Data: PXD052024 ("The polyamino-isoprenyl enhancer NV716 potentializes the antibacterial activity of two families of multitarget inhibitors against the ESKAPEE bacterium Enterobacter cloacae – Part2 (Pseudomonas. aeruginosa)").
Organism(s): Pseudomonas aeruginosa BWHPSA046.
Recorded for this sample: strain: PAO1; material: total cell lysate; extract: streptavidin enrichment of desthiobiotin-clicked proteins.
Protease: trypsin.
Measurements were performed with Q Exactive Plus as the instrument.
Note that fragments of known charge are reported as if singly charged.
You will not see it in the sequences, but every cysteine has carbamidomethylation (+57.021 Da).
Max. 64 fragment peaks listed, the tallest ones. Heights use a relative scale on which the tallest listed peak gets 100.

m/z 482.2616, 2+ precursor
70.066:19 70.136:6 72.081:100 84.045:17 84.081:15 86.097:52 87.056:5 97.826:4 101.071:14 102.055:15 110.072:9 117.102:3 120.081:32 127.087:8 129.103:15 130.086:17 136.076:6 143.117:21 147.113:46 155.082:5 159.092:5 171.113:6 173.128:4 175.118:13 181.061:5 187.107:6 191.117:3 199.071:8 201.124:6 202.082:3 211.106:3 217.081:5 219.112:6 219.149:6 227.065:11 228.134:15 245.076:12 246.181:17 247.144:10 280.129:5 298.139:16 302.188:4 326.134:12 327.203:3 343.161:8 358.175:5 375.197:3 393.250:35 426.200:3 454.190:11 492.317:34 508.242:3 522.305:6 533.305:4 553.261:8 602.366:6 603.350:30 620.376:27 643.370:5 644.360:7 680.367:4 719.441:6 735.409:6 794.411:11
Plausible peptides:
  EDVQVFVK [0.99]
Modifications: none | Formula: C44H70N10O14 | Calculated monoisotopic mass: 962.5073 Da | Error: +1.4 ppm | Bond coverage: 6 of 7 | Protein: Dihydrolipoyllysine-residue acetyltransferase component of pyruvate dehydrogenase complex (aceF, Q59638) | Protein positions: 279-286 | Neutral mass: 962.509 Da
Peak annotations:
72.081  Imm-V
147.113  y_1
393.250  y_3
492.317  y_4
120.081  Imm-F
603.350  y_5-NH3
620.376  y_5
246.181  y_2
84.045  Imm-E-H2O
130.086  y_1-NH3
84.081  Imm-K-NH3
129.103  y_1-H2O
228.134  internal VQ
102.055  a_1
101.071  Imm-Q
326.134  b_3-H2O
245.076  b_2
454.190  b_4-H2O
227.065  b_2-H2O
247.144  internal VF
553.261  b_5-H2O
343.161  internal DVQ
719.441  y_6
219.149  internal VF-CO
217.081  a_2
327.203  internal VQV